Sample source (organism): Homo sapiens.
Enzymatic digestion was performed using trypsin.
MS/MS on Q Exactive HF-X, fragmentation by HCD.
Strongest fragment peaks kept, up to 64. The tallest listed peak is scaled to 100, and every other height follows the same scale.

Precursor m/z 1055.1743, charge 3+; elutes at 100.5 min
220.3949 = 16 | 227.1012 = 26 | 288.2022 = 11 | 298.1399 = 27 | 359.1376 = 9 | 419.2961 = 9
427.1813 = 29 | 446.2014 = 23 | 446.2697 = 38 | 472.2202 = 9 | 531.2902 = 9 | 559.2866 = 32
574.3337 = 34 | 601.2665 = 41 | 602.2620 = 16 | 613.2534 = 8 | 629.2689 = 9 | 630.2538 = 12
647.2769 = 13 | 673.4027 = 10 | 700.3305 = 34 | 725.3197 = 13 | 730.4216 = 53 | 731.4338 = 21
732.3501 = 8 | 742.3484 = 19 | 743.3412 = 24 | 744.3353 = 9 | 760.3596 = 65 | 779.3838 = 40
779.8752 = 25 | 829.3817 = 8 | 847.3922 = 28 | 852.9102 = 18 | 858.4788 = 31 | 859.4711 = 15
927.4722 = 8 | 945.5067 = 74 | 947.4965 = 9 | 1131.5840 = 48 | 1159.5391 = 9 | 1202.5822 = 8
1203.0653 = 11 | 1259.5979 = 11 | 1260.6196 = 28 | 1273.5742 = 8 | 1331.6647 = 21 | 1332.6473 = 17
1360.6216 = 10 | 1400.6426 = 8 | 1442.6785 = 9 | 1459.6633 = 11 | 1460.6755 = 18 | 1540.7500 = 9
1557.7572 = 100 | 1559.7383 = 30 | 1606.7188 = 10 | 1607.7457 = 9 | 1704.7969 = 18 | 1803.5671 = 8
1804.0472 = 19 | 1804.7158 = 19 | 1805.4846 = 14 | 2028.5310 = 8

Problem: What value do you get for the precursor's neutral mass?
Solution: The expression (m/z − 1.00728) × 3 evaluates to 3162.501 Da.

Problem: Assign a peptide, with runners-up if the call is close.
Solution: SNPSFNIPTGCLEVFPEAEWSQGVQGTLR (high)

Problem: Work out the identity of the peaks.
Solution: 227.1012 int(PE) | 288.2022 y2 | 298.1399 int(PEA) | 359.1376 int(PTGC) | 427.1813 int(PEAE) | 446.2014 int(NPSF) | 446.2697 y4 | 472.2202 int(PTGCL) | 559.2866 int(PSFNI) | 574.3337 y5 | 601.2665 int(PTGCLE) | 629.2689 b6-H2O | 630.2538 b6-NH3 | 647.2769 b6 | 673.4027 y6 | 730.4216 y7 | 742.3484 b7-H2O | 743.3412 b7-NH3 | 760.3596 b7 | 779.3838 y14++ | 852.9102 y15++ | 858.4788 y8 | 945.5067 y9 | 1131.5840 y10 | 1202.5822 y22++ | 1260.6196 y11 | 1331.6647 y12 | 1360.6216 b13 | 1459.6633 b14 | 1460.6755 b14 iso1 | 1540.7500 y14-NH3 | 1557.7572 y14

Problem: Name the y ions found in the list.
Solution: y2, y4, y5, y6, y7, y8, y9, y10, y11, y12, y14, y15 and y22.

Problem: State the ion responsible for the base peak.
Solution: m/z 1557.7572 is identified as y14, representing the last 14 residues (PEAEWSQGVQGTLR), charge 1+.

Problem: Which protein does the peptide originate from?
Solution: Schlafen family member 11 (SLFN11, Q7Z7L1), residues 750 to 778.

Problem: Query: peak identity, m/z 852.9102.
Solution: That's y15++ at m/z 852.9102, in other words the last 15 residues (FPEAEWSQGVQGTLR), charge 2+.